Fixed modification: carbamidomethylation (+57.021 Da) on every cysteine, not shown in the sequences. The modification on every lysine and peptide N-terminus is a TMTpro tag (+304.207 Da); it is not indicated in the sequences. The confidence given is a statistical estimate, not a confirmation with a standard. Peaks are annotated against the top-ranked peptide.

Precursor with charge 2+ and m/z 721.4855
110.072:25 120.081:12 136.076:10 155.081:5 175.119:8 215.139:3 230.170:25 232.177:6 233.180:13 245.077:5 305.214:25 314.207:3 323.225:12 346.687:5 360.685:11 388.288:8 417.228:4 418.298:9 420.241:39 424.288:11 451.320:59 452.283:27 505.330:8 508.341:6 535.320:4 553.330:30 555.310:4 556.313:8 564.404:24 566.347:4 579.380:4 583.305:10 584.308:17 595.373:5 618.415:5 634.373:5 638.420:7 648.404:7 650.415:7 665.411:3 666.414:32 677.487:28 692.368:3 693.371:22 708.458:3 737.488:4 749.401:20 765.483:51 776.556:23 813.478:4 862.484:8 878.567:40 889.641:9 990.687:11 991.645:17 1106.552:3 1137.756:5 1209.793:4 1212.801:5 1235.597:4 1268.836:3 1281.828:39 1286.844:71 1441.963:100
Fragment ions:
y1: 451.320
y2: 564.404
y3: 677.487
y4: 776.556
y5: 889.641
y6: 990.687
b1: 452.283
b2: 553.330
b3: 666.414
b4: 765.483
b5: 878.567
b6: 991.645
b2-H2O: 535.320
b3-H2O: 648.404
a1: 424.288
a3: 638.420
a4: 737.488
p: 1441.963
int TIV: 314.207
F immonium: 120.081
whole tag: 305.214
Likeliest peptide: FTIVLLK (very high)
Modifications: only the fixed ones | Chemical formula: C58[13C]14H122N10[15N]4O15 | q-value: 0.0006

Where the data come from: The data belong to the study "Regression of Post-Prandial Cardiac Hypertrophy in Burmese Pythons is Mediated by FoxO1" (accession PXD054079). The sample is from Python bivittatus. Sample details: material: heart ventricle tissue; mixed: pooled feeding timepoints (TMT multiplex). Protein cleavage by trypsin. MS/MS acquired on Q Exactive HF-X. The peak lists were processed by MaxQuant, which moves fragments of known charge to their 1+ m/z.